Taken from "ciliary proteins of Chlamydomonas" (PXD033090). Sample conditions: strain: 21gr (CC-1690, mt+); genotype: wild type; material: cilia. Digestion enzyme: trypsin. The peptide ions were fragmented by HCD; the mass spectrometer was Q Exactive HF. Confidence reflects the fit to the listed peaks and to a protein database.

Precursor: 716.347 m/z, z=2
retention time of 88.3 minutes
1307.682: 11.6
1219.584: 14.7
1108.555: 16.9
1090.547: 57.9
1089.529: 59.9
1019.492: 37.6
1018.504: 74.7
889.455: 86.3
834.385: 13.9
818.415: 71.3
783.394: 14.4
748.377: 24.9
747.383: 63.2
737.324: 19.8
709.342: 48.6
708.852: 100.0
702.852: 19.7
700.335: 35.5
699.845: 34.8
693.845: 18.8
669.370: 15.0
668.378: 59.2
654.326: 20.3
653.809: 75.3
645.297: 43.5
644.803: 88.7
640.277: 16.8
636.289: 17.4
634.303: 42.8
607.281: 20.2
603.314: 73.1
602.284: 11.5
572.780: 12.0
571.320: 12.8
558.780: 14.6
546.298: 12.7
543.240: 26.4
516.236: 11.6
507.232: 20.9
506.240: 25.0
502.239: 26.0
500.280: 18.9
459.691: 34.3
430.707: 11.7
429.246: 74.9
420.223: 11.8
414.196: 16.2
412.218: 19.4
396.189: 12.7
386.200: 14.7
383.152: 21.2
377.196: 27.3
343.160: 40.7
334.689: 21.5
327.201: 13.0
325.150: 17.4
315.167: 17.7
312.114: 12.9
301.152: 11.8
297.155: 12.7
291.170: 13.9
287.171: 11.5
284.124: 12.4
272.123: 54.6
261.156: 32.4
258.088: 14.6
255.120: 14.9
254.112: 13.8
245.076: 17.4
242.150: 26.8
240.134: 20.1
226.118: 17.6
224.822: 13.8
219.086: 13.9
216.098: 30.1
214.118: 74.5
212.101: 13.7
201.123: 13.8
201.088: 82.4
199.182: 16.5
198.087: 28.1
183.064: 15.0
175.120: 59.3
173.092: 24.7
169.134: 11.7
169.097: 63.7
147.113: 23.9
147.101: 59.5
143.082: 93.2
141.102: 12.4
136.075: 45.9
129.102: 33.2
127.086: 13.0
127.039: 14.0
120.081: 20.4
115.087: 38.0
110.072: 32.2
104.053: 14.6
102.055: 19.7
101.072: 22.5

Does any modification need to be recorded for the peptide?
No, there is none to report.

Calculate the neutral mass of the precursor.
It comes to 1430.679 Da, via (m/z − 1.00728) × 2.

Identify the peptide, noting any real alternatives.
  AAAEAEAALQEAMR	very strong, 99%

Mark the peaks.
101.072 = immonium Q | 102.055 = immonium E | 104.053 = immonium M | 115.087 = a2+ | 143.082 = b2+ | 175.120 = y1+ | 214.118 = b3+ | 254.112 = internal AAE-H2O | 272.123 = internal AAE | 315.167 = a4+ | 325.150 = b4-H2O+ | 343.160 = b4+ | 377.196 = y3+ | 386.200 = a5+ | 396.189 = b5-H2O+ | 414.196 = b5+ | 506.240 = y4+ | 543.240 = b6+ | 634.303 = y5+ | 747.383 = y6+ | 818.415 = y7+ | 889.455 = y8+ | 1018.504 = y9+ | 1089.529 = y10+

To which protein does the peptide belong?
Uncharacterized protein (CHLRE_05g239500v5, A0A2K3DT34), residues 443 to 456.

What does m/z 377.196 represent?
The peak at m/z 377.196 belongs to y3+, i.e. the last 3 residues (AMR), charge 1+.

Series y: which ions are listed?
y1, y3, y4, y5, y6, y7, y8, y9 and y10.